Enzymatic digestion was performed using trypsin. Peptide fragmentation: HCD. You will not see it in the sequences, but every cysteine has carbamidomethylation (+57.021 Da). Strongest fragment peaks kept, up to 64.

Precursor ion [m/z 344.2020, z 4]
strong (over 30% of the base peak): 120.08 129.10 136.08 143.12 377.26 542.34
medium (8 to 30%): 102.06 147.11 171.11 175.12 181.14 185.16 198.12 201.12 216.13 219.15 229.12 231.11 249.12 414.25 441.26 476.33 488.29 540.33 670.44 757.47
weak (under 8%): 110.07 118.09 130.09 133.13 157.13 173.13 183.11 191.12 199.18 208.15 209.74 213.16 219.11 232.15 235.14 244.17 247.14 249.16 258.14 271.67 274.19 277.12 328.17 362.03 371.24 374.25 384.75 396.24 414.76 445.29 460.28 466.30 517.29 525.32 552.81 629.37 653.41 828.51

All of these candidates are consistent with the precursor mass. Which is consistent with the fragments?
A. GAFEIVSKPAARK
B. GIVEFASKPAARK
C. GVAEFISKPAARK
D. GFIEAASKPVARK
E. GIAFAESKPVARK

The answer is B. b and y ions matched: 7 for A, 12 for B, 7 for C, 2 for D and 3 for E.

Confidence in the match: very strong, 99%
Assignments: 102.06 immonium E, 120.08 immonium F, 129.10 y1-H2O, 130.09 y1-NH3, 143.12 a2, 147.11 y1, 171.11 b2, 185.16 internal IV-CO, 191.12 internal FA-CO, 198.12 internal SK-H2O, 201.12 internal VE-CO, 213.16 internal IV, 216.13 internal SK, 219.11 internal FA, 229.12 internal VE, 249.12 internal EF-CO, 271.67 y5++, 277.12 internal EF, 374.25 y3, 396.24 internal PAAR, 414.76 y8++, 445.29 y4, 488.29 y9++, 525.32 y5-NH3, 542.34 y5, 552.81 y10++, 653.41 y6-NH3, 670.44 y6, 757.47 y7, 828.51 y8